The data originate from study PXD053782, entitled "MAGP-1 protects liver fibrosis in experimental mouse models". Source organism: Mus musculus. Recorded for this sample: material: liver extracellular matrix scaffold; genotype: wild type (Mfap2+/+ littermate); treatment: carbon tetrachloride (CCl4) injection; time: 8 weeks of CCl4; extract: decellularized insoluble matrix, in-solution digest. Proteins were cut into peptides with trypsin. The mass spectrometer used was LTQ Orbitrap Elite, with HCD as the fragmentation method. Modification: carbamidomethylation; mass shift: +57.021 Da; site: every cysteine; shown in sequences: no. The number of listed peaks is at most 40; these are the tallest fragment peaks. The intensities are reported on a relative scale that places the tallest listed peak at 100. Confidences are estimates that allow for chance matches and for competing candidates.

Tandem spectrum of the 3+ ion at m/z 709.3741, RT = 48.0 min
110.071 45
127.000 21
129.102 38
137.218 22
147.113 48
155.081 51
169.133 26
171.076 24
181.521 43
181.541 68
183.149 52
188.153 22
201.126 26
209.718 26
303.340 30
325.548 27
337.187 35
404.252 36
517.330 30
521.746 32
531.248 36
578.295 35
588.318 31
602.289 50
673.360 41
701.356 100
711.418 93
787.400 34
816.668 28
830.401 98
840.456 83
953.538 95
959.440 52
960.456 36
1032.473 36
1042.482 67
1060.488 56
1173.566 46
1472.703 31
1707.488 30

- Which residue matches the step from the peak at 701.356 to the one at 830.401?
  The difference is 129.045, which corresponds to glutamate (E), residue mass 129.043.

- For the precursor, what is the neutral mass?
  2125.100 Da, found by subtracting 1.00728 from the m/z and multiplying the difference by 3.

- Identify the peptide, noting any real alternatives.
  RTGETGVEETILEGHLGVTK
Estimated confidence: 99%

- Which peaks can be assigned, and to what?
  110.071: imm(H), 129.102: y(1)-H2O, 147.113: y(1), 404.252: y(4), 517.330: y(5), 521.746: b(10)-H2O++, 578.295: b(11)-H2O++, 602.289: b(6), 673.360: a(7), 701.356: b(7), 711.418: y(7), 830.401: b(8), 840.456: y(8), 953.538: y(9), 959.440: b(9), 1042.482: b(10)-H2O, 1060.488: b(10), 1173.566: b(11), 1472.703: b(14)

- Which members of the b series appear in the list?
  b6, b7, b8, b9, b10, b11 and b14.

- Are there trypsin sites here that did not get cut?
  Count: 1. Location: after R1.